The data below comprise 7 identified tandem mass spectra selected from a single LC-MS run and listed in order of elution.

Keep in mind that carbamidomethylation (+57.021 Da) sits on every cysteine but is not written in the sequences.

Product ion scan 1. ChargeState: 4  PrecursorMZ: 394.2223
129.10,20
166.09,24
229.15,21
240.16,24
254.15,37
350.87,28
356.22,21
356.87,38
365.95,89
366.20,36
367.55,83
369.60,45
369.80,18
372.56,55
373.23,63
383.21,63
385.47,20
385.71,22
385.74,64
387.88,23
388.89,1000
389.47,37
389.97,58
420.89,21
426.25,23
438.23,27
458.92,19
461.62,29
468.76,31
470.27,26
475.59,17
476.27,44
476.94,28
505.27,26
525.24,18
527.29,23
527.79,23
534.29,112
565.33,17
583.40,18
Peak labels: 166.09 -> y1, 565.33 -> y5, 426.25 -> y8^2, 534.29 -> y10^2, 458.92 -> y13^3, 254.15 -> b5^2, 505.27 -> b10^2, 470.27 -> b14^3, 389.97 -> parent-NH3^4
Top hit: AKHAVSEGTKAVTKF
Confidence: fairly confident, 90%
Next best: none
Theoretical neutral mass: 1572.8624 Da | Bonds covered: 5 of 14 | Order not fixed by the main ion series: A1-K2, H3-V5, S6-E7, G8-K10, A11-K14

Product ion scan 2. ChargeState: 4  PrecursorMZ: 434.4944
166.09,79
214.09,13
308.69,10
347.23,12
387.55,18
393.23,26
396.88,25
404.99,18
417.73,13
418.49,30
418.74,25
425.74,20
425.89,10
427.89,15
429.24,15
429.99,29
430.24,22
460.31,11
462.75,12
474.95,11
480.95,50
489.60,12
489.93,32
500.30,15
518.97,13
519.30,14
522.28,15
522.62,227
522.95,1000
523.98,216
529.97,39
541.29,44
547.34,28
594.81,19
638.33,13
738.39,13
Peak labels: 347.23 -> y3, 460.31 -> y4, 547.34 -> y5, 480.95 -> y13^3, 529.97 -> y14^3, 594.81 -> b10^2, 396.88 -> b10^3, 638.33 -> b11^2, 425.89 -> b11^3, 738.39 -> b13^2, 418.49 -> parent-CH4SO^4, 429.99 -> parent-H2O^4, 430.24 -> parent-NH3^4, 418.74 -> parent-CH4SO^4 isotope
Top hit: FM[+15.9949]SKTNRPPLSLSKL
Confidence: fairly confident, 90%
Next best: none
Theoretical neutral mass: 1733.9498 Da | Bonds covered: 6 of 14 | Order not fixed by the main ion series: S3-L10, K14-L15

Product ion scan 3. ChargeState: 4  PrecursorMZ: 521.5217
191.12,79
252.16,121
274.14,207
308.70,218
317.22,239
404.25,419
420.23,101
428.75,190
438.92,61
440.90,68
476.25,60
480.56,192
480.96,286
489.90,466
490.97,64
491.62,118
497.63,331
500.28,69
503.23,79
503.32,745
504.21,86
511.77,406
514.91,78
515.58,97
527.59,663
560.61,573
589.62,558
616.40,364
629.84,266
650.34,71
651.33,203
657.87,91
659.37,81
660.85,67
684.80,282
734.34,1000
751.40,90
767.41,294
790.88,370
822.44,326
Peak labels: 317.22 -> y3, 404.25 -> y4, 503.32 -> y5, 252.16 -> y5^2, 616.40 -> y6, 308.70 -> y6^2, 659.37 -> y13^2, 684.80 -> b12^2, 734.34 -> b13^2, 489.90 -> b13^3, 790.88 -> b14^2, 527.59 -> b14^3, 560.61 -> b15^3, 589.62 -> b16^3, 651.33 -> b18^3
Top hit: RFVM[+15.9949]ESGAKGCEVIVSGKL
Confidence: fairly confident, 90%
Next best: none
Theoretical neutral mass: 2082.0602 Da | Bonds covered: 7 of 18 | Order not fixed by the main ion series: R1-S6, G7-E12, G17-K18

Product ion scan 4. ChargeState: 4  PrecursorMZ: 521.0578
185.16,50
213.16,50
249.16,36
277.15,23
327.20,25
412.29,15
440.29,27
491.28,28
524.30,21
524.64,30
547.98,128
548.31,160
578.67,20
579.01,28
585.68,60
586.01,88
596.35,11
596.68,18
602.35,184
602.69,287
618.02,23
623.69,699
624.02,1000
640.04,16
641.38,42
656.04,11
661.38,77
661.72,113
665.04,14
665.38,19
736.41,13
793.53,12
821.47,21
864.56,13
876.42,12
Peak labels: 736.41 -> y14^2, 491.28 -> y14^3, 524.30 -> y15^3, 821.47 -> y16^2, 547.98 -> y16^3, 585.68 -> y17^3, 623.69 -> y18^3, 661.38 -> y19^3, 213.16 -> b2, 327.20 -> b3, 440.29 -> b4, 412.29 -> y4-H2O, 185.16 -> a2, 524.64 -> y15^3 isotope, 548.31 -> y16^3 isotope, 586.01 -> y17^3 isotope, 624.02 -> y18^3 isotope, 661.72 -> y19^3 isotope
Top hit: VLNIAVGESGDRLQKAAKVL
Confidence: fairly confident, 90%
Next best: none
Theoretical neutral mass: 2080.2004 Da | Bonds covered: 6 of 19 | Order not fixed by the main ion series: G7-L20

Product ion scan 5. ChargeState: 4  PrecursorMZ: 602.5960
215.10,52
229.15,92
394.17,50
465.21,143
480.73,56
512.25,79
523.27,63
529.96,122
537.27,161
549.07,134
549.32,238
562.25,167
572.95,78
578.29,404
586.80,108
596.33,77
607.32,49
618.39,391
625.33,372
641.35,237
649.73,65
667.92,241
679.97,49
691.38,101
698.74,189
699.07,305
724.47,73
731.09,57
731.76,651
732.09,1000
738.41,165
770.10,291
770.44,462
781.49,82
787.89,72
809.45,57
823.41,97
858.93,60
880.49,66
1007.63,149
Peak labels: 229.15 -> y2, 618.39 -> y12^2, 667.92 -> y13^2, 724.47 -> y14^2, 781.49 -> y15^2, 649.73 -> y18^3, 698.74 -> y19^3, 731.76 -> y20^3, 549.07 -> y20^4, 770.10 -> y21^3, 215.10 -> b2, 480.73 -> b8^2, 537.27 -> b9^2, 586.80 -> b10^2, 578.29 -> b10-NH3^2, 549.32 -> y20^4 isotope, 699.07 -> y19^3 isotope, 732.09 -> y20^3 isotope, 770.44 -> y21^3 isotope
Top hit: VDVM[+15.9949]KEQNIVPGIKVDKGLVPL
Confidence: fairly confident, 90%
Next best: none
Theoretical neutral mass: 2406.3556 Da | Bonds covered: 9 of 21 | Order not fixed by the main ion series: K5-Q7, P11-V20, P21-L22

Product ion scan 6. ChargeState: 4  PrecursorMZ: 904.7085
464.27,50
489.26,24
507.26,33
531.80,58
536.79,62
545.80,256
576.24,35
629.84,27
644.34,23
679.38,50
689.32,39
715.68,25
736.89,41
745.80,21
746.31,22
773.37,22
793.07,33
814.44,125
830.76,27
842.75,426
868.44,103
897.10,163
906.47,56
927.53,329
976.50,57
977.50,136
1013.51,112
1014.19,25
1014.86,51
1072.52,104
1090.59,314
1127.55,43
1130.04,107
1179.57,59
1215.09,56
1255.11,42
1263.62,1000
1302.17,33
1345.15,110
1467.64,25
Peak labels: 576.24 -> y5, 689.32 -> y6, 1013.51 -> y9, 507.26 -> y9^2, 1127.55 -> y10, 1072.52 -> y19^2, 1130.04 -> y20^2, 1179.57 -> y21^2, 1215.09 -> y22^2, 1263.62 -> y23^2, 842.75 -> y23^3, 1345.15 -> y24^2, 897.10 -> y24^3, 644.34 -> b6, 814.44 -> b8, 927.53 -> b9, 464.27 -> b9^2, 1090.59 -> b10, 545.80 -> b10^2, 629.84 -> b12^2, 679.38 -> b13^2, 736.89 -> b14^2, 1302.17 -> b24^2, 868.44 -> b24^3, 976.50 -> b27^3, 1014.19 -> b28^3, 1255.11 -> y23-NH3^2, 536.79 -> b10-H2O^2
Top hit: SRSIAELGIYPAVDPLDSTSRM[+15.9949]LNPNIIGAEHY
Confidence: fairly confident, 90%
Next best: none
Theoretical neutral mass: 3614.8039 Da | Bonds covered: 12 of 32 | Order not fixed by the main ion series: S1-E6, L7-G8, P15-L23, P25-I27, G29-Y33

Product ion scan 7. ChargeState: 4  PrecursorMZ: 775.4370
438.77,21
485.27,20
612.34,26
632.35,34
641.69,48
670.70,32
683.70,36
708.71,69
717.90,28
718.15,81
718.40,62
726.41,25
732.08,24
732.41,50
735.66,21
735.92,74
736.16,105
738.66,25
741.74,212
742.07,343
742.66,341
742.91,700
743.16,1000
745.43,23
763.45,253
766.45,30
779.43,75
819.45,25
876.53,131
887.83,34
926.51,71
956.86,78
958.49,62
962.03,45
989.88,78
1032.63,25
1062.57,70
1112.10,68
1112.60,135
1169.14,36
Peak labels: 763.45 -> y7, 876.53 -> y8, 438.77 -> y8^2, 1032.63 -> y10, 819.45 -> b15^2, 926.51 -> b17^2, 962.03 -> b18^2, 641.69 -> b18^3, 670.70 -> b19^3, 1062.57 -> b21^2, 708.71 -> b21^3, 1112.10 -> b22^2, 741.74 -> b22^3, 779.43 -> b23^3, 956.86 -> b28^3, 989.88 -> b29^3, 632.35 -> int. PNIHAV, 742.07 -> b22^3 isotope, 1112.60 -> b22^2 isotope
Top hit: AIRNDEELGKLLGEVTIASGGVLPNIHAVL
Confidence: fairly confident, 90%
Next best: none
Theoretical neutral mass: 3097.7135 Da | Bonds covered: 10 of 29 | Order not fixed by the main ion series: A1-V15, T16-I17, P24-A28

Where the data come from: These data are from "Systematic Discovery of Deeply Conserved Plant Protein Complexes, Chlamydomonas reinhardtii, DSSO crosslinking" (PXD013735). The sample was sourced from Chlamydomonas reinhardtii. Co-fractionation and crosslinking mass spectrometry to discover conserved protein complexes in Chlamydomonas reinhardtii. A native cell extract was separated by size exclusion chromatography. Each fraction was crosslinked with DSSO and digested with trypsin or chymotrypsin, and each digest was run twice. Conditions of this sample: run type: fraction series; strain: UTEX 90; material: whole-cell native extract; treatment: DSSO crosslinking (0.5 mM, 1 hour); extract: size exclusion chromatography fraction of native extract; fraction: SEC fraction 6. For digestion, chymotrypsin was used. Fragmentation: CID; instrument: Orbitrap Fusion Lumos.